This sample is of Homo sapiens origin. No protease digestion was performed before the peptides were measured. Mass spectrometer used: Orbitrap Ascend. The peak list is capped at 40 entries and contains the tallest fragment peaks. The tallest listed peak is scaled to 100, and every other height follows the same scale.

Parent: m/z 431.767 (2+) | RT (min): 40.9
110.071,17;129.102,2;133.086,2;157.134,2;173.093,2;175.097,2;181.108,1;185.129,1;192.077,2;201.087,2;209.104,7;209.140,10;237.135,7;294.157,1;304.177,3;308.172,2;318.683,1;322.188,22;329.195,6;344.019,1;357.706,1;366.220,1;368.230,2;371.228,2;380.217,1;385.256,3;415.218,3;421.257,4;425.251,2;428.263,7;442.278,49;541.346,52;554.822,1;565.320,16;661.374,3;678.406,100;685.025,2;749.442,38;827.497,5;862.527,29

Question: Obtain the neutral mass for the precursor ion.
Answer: 861.519 Da, found by subtracting 1.00728 from the m/z and multiplying the difference by 2.

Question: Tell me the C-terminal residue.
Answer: L/I = leucine or isoleucine.

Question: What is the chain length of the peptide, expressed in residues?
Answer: Residues: 8.

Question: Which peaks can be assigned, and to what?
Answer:
- 385.256: y3
- 442.278: y4
- 541.346: y5
- 678.406: y6
- 749.442: y7
- 185.129: b2
- 322.188: b3
- 421.257: b4
- 366.220: b7^2
- 368.230: y3-NH3
- 425.251: y4-NH3
- 661.374: y6-NH3
- 304.177: b3-H2O
- 357.706: b7-NH3^2
- 157.134: a2
- 862.527: parent
- 181.108: internal AH-CO
- 209.104: internal AH
- 209.140: internal HV-CO
- 237.135: internal HV
- 294.157: internal HVG
- 308.172: internal AHV
- 110.071: imm. H

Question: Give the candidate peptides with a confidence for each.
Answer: LAHVGPRL, high

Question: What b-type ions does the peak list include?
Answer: b2, b3, b4 and b7.

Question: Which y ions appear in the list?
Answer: y3, y4, y5, y6 and y7.

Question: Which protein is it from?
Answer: Structure-specific endonuclease subunit SLX1 (SLX1A, Q9BQ83), residues 94 to 101.

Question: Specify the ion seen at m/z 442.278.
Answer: The peak at m/z 442.278 is assigned to y4, which represents the last 4 residues (GPRL), charge 1+.